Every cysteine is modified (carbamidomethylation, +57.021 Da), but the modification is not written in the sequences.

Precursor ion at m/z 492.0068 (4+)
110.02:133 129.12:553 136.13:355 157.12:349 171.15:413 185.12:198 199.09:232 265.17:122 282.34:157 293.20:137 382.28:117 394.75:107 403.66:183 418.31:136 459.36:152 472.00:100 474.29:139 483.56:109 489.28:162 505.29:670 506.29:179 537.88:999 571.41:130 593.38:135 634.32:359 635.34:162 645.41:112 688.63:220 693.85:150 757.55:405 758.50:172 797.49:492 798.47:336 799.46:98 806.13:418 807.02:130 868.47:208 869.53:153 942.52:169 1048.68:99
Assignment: GVPTPGASLHAEASTDKQAK, 0.99
Chemical formula: C83H137N25O30 | Mass error: +0.9 ppm | Bond coverage: 8 of 19 | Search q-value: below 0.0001 | From protein: Formation of crista junctions protein 1 (TGME49_213670, S8F910) | Protein positions: 151-170 | Protein's organism: Toxoplasma gondii | Precursor neutral mass: 1963.998 Da
Fragment ions: 110.02 imm(H), 129.12 a(2) or y(1)-H2O, 157.12 b(2), 459.36 b(10)++, 474.29 y(4), 489.28 y(9)++, 505.29 y(15)+++, 537.88 y(16)+++, 571.41 y(5)-H2O or y(17)+++, 593.38 y(11)++, 693.85 y(13)++, 757.55 y(15)++, 806.13 y(16)++, 1048.68 y(10)

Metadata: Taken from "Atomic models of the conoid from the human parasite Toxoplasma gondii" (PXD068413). The sample was sourced from Toxoplasma gondii. Protein cleavage by trypsin. Instrument | Orbitrap Eclipse. Fragments were measured at unit resolution, so match them within 0.5 m/z.